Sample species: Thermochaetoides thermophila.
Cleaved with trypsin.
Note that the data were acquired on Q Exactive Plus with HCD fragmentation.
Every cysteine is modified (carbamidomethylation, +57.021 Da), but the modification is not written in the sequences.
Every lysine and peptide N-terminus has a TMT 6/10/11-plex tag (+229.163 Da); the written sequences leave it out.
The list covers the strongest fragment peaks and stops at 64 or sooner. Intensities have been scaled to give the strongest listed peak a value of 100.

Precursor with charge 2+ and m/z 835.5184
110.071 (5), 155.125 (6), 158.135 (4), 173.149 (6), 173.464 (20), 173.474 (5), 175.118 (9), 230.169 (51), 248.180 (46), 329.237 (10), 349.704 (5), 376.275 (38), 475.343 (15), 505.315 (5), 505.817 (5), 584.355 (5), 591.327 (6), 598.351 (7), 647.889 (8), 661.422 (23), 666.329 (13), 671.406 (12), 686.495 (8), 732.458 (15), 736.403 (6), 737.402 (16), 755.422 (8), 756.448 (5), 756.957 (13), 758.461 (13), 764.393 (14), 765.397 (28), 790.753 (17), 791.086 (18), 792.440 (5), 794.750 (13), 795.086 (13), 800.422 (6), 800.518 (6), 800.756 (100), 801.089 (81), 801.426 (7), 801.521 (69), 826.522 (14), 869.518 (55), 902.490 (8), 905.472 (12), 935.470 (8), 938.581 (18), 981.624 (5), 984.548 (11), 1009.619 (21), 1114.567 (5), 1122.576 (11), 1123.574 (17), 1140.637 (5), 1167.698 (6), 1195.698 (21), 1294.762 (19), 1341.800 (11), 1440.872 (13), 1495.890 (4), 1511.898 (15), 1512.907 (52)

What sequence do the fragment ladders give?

For precursor m/z 835.5184 and charge 2+: neutral mass 1669.022 Da.

y series, read from the C-terminus, starting from water plus a proton (19.018):
y1 376.275: +357.257 = K(+229.16)
y2 475.343: +99.068 = V
y3 661.422: +186.079 = W
y4 732.458: +71.036 = A
y5 869.518: +137.060 = H
y6 984.548: +115.030 = D
y7 1341.800: +357.252 = K(+229.16)
The last y ion falls 328.23 short of MH+, which corresponds to V with the terminal +229.16

b ladder from the N-terminus, baseline proton = 1.007:
b1 329.237: +328.230 = V with the terminal +229.16
b2 686.495: +357.258 = K(+229.16)
b3 801.521: +115.026 = D
b4 938.581: +137.060 = H
b5 1009.619: +71.038 = A
b6 1195.698: +186.079 = W
b7 1294.762: +99.064 = V
Step from the final b ion to the whole peptide (MH+ - H2O): 357.26 = K(+229.16)

Match = VKDHAWVK, mass (calc.) = 1669.028 Da.

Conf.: 0.99
Fragment annotation: 376.275 is y1 | 475.343 is y2 | 661.422 is y3 | 732.458 is y4 | 869.518 is y5 | 984.548 is y6 | 1341.800 is y7 | 671.406 is y7(2+) | 329.237 is b1 | 686.495 is b2 | 801.521 is b3 | 938.581 is b4 | 1009.619 is b5 | 505.315 is b5(2+) | 1195.698 is b6 | 598.351 is b6(2+) | 1294.762 is b7 | 647.889 is b7(2+) | 981.624 is a5 | 1167.698 is a6 | 826.522 is parent-H2O(2+) | 110.071 is immonium H | 230.169 is intact tag | 505.817 is b5(2+) M+1